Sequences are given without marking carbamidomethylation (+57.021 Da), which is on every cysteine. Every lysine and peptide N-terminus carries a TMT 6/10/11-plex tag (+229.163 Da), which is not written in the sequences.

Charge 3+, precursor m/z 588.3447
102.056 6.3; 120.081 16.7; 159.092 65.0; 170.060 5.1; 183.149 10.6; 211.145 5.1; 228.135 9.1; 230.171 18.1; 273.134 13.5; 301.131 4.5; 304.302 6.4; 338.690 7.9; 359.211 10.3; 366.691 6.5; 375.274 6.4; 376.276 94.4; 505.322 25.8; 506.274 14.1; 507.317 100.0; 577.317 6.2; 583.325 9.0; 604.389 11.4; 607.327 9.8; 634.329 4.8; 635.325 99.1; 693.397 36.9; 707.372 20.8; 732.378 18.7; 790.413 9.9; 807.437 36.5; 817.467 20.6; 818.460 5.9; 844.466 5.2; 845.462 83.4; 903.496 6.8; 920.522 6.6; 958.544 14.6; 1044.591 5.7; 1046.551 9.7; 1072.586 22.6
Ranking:
1. SFWGPLELVEK [0.99]
Elemental formula: C79[13C]8H133N15[15N]2O21
Monoisotopic mass: 1762.0071 Da
Mass error: +2.9 ppm
Share of listed intensity explained: 31%
Bond coverage: 5 of 10
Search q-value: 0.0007
From protein: Protein RUFY3 (Rufy3, Q5FVJ0)
Position in protein: 128-138
Measured neutral mass: 1762.012 Da
Residues whose order the peaks leave open: S1-G4, P5-E7
Peak annotations: y1 376.276, y2 505.322, y3 604.389, b4 707.372, b7 1046.551, E immonium 102.056, F immonium 120.081, W immonium 159.092, whole tag 230.171
Likely co-fragmented peptide: EFEPLLNWMK (3+, m/z 589.00): y2 507.317, b3 635.325, y3 693.397, b4 732.378, y4 807.437, b5 845.462, y5 920.522, b6 958.544, b7 1072.586

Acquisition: Species: Rattus norvegicus. Recorded for this sample: material: adenohypophysis; multiplexed conditions: negative control and GnRH (gonadorelin) treated. Proteins were cut into peptides with trypsin. Instrument: Q Exactive HF, HCD.